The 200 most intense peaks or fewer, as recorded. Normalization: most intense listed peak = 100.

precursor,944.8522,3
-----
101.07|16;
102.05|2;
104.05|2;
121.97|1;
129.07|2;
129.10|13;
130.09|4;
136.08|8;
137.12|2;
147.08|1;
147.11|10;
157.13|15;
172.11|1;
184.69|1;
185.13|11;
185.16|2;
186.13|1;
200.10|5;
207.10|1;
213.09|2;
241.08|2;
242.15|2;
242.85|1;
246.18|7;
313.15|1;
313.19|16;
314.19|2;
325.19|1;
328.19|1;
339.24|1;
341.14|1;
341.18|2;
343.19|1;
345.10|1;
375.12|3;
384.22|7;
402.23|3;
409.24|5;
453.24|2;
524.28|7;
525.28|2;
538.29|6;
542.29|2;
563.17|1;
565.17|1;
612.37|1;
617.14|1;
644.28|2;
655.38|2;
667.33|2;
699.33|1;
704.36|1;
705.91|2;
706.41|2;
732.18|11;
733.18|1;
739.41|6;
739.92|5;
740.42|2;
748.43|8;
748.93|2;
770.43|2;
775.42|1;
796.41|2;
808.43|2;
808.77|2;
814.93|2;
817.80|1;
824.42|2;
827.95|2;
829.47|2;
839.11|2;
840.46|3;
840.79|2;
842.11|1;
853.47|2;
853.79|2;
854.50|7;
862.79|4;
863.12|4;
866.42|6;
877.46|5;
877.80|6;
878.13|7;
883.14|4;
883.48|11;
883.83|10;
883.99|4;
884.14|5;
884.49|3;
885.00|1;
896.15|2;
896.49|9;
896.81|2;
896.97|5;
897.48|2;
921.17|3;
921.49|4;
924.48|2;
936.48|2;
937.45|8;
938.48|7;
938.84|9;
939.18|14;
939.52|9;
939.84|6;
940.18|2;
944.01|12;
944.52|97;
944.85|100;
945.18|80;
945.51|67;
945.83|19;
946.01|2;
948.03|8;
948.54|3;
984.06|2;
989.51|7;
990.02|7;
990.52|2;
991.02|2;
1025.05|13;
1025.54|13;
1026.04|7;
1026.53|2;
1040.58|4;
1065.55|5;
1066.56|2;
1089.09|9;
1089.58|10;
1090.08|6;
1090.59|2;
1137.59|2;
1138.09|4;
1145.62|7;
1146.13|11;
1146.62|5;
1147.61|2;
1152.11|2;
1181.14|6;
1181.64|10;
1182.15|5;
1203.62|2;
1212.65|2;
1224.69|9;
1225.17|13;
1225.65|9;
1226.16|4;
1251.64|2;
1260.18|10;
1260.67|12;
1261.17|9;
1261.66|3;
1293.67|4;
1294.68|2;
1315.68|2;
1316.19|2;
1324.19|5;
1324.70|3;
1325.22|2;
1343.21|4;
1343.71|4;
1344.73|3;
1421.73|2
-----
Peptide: ALQASALKAWGGKKENLKAAQEEYVK via the M+1 peak
Confidence in the match: strong
Other possibilities: none in contention
Bonds covered: 20 of 25; Protein: Fructose-bisphosphate aldolase A (ALDOA, P04075); Residues: 305-330; Protein's organism: Homo sapiens; Neutral mass: 2831.535 Da (M+1 peak)
Peak labels:
ion	m/z
imm Q	101.07
imm E	102.05
y(1)-H2O	129.10
y(1)-NH3	130.09
imm Y	136.08
y(1)	147.11
a(2)	157.13
internal-QA-CO	172.11
b(2)	185.13
internal-QA	200.10
internal-LQ	242.15
y(2)	246.18
b(3)	313.19
b(3)+i	314.19
b(4)	384.22
y(3)	409.24
b(5)-H2O	453.24
b(6)-H2O	524.28
b(6)-NH3	525.28
y(4)	538.29
b(6)	542.29
b(7)	655.38
y(5)	667.33
b(14)²⁺	705.91
b(15)²⁺	770.43
y(13)²⁺	775.42
b(9)	854.50
y(7)	866.42
y(24)³⁺	883.14
y(24)³⁺+i	883.48
y(16)²⁺	896.49
y(8)	937.45
p-NH3³⁺	938.84
p-NH3³⁺+i	939.18
p-NH3³⁺+2i	939.52
b(18)²⁺	948.03
b(18)²⁺+i	948.54
y(17)²⁺	989.51
y(17)²⁺+i	990.02
y(17)²⁺+2i	990.52
y(17)²⁺+3i	991.02
y(18)²⁺	1025.05
y(18)²⁺+i	1025.54
y(18)²⁺+2i	1026.04
y(18)²⁺+3i	1026.53
b(10)	1040.58
y(9)	1065.55
y(9)+i	1066.56
y(19)²⁺	1089.09
y(19)²⁺+i	1089.58
y(19)²⁺+2i	1090.08
y(19)²⁺+3i	1090.59
b(12)-NH3	1137.59
y(20)²⁺	1145.62
b(22)²⁺	1147.61
y(21)²⁺	1181.14
y(21)²⁺+i	1181.64
y(21)²⁺+2i	1182.15
b(23)-NH3²⁺	1203.62
y(23)-NH3²⁺	1251.64
y(23)²⁺	1260.18
y(23)²⁺+i	1260.67
y(23)²⁺+2i	1261.17
y(23)²⁺+3i	1261.66
b(24)²⁺	1293.67
y(24)-NH3²⁺	1315.68
y(24)-NH3²⁺+i	1316.19
y(24)²⁺	1324.19
y(24)²⁺+i	1324.70
b(25)²⁺	1343.21
b(25)²⁺+i	1343.71
y(12)	1421.73

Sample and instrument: The sample derives from Homo sapiens. SILAC-labelled cell lysates mixed, limited proteolysis with proteinase K followed by trypsin (double digestion) or trypsin only (single digestion); bottom-up LC-MS/MS on a Q Exactive, three technical injections per biological replicate. The sample: material: cell lysate; method: SILAC, Q Exactive; silac pair: MCF-10A vs MCF-7. Protease: trypsin. The spectra were recorded with HCD fragmentation.